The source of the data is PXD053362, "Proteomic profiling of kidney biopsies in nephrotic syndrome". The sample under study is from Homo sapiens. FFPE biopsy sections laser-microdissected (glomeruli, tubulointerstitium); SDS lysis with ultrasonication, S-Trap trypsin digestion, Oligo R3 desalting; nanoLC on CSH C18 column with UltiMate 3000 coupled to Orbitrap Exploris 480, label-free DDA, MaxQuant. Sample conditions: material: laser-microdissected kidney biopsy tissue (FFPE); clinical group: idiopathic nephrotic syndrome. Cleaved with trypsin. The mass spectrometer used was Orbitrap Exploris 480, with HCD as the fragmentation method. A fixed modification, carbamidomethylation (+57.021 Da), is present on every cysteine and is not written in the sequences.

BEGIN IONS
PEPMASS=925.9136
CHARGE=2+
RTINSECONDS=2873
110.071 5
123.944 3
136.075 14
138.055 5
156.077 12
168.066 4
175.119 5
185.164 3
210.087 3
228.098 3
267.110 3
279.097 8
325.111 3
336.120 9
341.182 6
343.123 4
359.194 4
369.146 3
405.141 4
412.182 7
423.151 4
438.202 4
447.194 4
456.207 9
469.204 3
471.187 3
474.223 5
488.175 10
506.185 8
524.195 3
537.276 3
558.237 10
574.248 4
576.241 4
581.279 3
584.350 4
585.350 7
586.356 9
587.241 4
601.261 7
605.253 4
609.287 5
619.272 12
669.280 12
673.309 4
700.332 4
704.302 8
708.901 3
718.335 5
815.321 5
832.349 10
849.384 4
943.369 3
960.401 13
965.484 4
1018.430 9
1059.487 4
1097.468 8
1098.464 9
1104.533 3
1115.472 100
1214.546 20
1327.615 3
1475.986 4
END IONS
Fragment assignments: y1 156.077, y3 447.194, y4 576.241, y6 704.302, y7 832.349, y9 1018.430, y10 1115.472, y10++ 558.237, y11 1214.546, y12 1327.615, b2 279.097, b3 336.120, b4 423.151, b5 524.195, y2-NH3 267.110, y7-NH3 815.321, y10-H2O 1097.468, y10-NH3 1098.464, b4-H2O 405.141, b5-H2O 506.185, b6-H2O 619.272, b7-H2O 718.335, GSTI internal 359.194, PGEQ internal 412.182, PGEQG internal 469.204, imm H 110.071, imm Y 136.075
Best match: YDGSTIVPGEQGAEYQH 99%
Mods: none
Molecular formula: C80H115N21O30
From protein: Coactosin-like protein (COTL1, Q14019)
Protein positions: 31-47
Organism: Homo sapiens
Termini: one end was not made by the enzyme
Order not shown by the fragments: Y1-D2, G9-E10, G12-A13, Y15-Q16